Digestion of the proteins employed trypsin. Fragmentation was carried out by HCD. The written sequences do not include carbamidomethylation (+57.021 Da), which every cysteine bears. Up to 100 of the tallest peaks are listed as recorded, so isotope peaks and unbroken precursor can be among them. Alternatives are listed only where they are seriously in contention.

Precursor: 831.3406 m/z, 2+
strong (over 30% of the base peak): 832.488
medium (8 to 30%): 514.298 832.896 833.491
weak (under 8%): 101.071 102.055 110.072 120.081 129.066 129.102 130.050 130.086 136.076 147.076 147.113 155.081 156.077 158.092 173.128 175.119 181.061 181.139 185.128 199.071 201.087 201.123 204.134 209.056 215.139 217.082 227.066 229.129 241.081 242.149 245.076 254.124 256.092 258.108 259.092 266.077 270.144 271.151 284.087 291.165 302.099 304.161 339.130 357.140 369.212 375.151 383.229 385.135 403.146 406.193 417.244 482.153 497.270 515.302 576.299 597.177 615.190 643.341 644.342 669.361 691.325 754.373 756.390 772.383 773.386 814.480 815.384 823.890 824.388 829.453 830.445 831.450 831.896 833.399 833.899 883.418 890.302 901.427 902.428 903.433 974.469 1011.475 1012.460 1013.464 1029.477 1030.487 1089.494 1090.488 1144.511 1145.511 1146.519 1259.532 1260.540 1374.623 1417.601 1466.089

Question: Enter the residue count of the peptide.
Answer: Residues: 14.

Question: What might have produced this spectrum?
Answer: (ac)-DSGTDDQEEEPLER [0.99]

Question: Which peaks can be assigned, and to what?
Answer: y4 (514.298) | b2-H2O (227.066) | y6 (772.383) | y1 (175.119) | y7 (901.427) | y4 iso1 (515.302) | y5 (643.341) | y10 (1259.532) | y7 iso1 (902.428) | y9 (1144.511) | y8 (1029.477) | y10 iso1 (1260.540) | b2 (245.076) | y9 iso1 (1145.511) | b3-H2O (284.087) | y6 iso1 (773.386) | y8-NH3 (1012.460) | a2 (217.082) | y2 (304.161) | y9 iso2 (1146.519) | a4 (375.151) | int EE-H2O (241.081) | y8-NH3 iso1 (1013.464) | y5 iso1 (644.342) | int QE (258.108) | a1 (130.050) | y7-H2O (883.418) | int EE (259.092) | b4 (403.146) | y12 (1417.601) | y1-NH3 (158.092) | y8 iso1 (1030.487) | y7 iso2 (903.433) | y6-H2O (754.373) | b3 (302.099) | E immonium (102.055) | b8 (890.302) | Q immonium (101.071) | b6-H2O (615.190) | y8-H2O (1011.475) | b4-H2O (385.135) | y3 (417.244) | y4-NH3 (497.270)

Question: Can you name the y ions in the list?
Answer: y1, y2, y3, y4, y5, y6, y7, y8, y9, y10 and y12.

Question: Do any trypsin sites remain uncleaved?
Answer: No.